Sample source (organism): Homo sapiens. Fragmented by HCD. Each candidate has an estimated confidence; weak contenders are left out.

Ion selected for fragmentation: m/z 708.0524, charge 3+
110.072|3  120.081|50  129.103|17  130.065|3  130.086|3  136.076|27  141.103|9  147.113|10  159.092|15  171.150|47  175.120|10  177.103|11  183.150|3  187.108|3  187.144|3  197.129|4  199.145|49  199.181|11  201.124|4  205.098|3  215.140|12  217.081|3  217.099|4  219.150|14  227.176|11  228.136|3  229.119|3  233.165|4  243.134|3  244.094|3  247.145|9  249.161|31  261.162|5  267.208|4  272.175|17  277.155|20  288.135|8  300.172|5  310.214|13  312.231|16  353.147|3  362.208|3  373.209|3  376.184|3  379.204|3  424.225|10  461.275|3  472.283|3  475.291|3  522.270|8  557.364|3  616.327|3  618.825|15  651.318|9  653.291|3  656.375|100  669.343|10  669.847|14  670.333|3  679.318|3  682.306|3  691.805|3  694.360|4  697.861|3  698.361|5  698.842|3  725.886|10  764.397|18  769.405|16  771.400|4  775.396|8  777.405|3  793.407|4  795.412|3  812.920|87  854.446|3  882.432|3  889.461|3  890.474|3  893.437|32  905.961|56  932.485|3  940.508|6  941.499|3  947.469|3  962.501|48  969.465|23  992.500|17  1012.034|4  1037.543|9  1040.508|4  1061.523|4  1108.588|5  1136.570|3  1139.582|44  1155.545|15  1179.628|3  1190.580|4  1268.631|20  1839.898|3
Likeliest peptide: VVLWSSLTPRPDDPSPLSR (confidence 99%)
PTMs: none; Calculated monoisotopic mass: 2121.1219 Da; Precursor mass error: +6.4 ppm; Cleavages seen: 12 of 18; Source protein: N-acetylgalactosaminyltransferase 7 (GALNT7, Q86SF2); Residues: 22-40; Species: Homo sapiens; Neutral mass: 2121.135 Da; Order not shown by the fragments: R10-D12, P14-S18
Peak labels: 159.092: imm. W, 171.150: a2, 175.120: y1, 187.144: int. LT-CO, 197.129: int. LT-H2O, 199.145: b2, 201.124: int. SL, 215.140: int. LT, 228.136: y4-NH3^2, 272.175: int. LW-CO, 300.172: int. LW, 312.231: b3, 618.825: y11^2, 656.375: y6, 669.343: y12^2, 669.847: y12^2 13C, 725.886: y13^2, 769.405: y14^2, 771.400: y7, 812.920: y15^2, 905.961: y16^2, 962.501: y17^2, 1012.034: y18^2, 1139.582: y10